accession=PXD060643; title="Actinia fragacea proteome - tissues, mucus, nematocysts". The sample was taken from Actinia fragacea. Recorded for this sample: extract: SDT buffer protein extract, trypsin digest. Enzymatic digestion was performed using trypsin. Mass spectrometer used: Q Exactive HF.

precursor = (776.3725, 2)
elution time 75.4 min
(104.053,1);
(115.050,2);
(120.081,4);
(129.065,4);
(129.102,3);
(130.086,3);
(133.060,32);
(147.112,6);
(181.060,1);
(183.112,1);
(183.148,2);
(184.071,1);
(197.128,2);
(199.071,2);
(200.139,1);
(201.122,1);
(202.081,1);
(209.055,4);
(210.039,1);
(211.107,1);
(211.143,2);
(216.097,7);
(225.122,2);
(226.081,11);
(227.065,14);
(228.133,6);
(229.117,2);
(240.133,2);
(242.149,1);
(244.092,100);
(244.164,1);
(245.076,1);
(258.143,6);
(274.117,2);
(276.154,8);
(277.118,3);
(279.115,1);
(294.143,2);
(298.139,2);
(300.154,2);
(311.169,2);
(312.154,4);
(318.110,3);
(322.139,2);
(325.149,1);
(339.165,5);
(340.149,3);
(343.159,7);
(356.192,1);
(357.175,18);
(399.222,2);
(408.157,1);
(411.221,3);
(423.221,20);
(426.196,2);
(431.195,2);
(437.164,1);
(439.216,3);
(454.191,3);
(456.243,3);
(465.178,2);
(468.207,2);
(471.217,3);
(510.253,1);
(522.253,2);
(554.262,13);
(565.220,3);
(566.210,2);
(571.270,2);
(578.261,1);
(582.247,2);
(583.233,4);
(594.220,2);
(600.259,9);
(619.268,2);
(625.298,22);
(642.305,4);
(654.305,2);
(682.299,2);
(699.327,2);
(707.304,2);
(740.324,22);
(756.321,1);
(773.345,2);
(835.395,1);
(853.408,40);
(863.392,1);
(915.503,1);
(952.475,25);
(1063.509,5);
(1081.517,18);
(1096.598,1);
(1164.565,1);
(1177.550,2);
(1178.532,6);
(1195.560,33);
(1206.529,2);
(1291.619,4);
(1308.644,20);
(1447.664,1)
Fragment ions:
- 147.112: y1 +K
- 276.154: y2 +E
- 423.221: y3 +F
- 554.262: y4 +M
- 625.298: y5 +A
- 740.324: y6 +D
- 853.408: y7 +L
- 952.475: y8 +V
- 1081.517: y9 +E
- 1195.560: y10 +N
- 1308.644: y11 +L
- 244.092: b2 +DQ
- 357.175: b3 +L
- 471.217: b4 +N
- 600.259: b5 +E
- 699.327: b6 +V
- 129.102: y1-18
- 130.086: y1-17
- 258.143: y2-18
- 835.395: y7-18
- 1063.509: y9-18
- 1177.550: y10-18
- 1178.532: y10-17
- 1291.619: y11-17
- 226.081: b2-18
- 227.065: b2-17
- 339.165: b3-18
- 340.149: b3-17
- 454.191: b4-17
- 582.247: b5-18
- 583.233: b5-17
- 682.299: b6-17
- 216.097: a2
- 200.139: int. LN-28
- 201.122: int. EV-28
- 211.107: int. EV-18
- 228.133: int. LN
- 229.117: int. EV
- 242.149: int. QL
- 277.118: int. FE
- 279.115: int. MF
- 300.154: int. LDA
- 318.110: int. DAM
- 325.149: int. NEV-18
- 343.159: int. NEV
- 356.192: int. QLN
- 399.222: int. VLDA
- 408.157: int. MFE
- 431.195: int. LDAM
- 456.243: int. LNEV
- 465.178: int. DAMF
- 104.053: imm M
- 120.081: imm F
Shortlist: {"DQLNEVLDAMFEK": 0.99}
Modified residues: none; Theoretical neutral mass: 1550.7287 Da; Precursor error: +1.2 ppm; Share of listed intensity explained: 80%; Cleavages seen: 11 of 12; Source protein: cAMP-dependent protein kinase type II regulatory subunit (LOC116305393, A0A6P8IVX7); Position in protein: 138-150; Precursor neutral mass: 1550.730 Da; Termini: one end was not made by the enzyme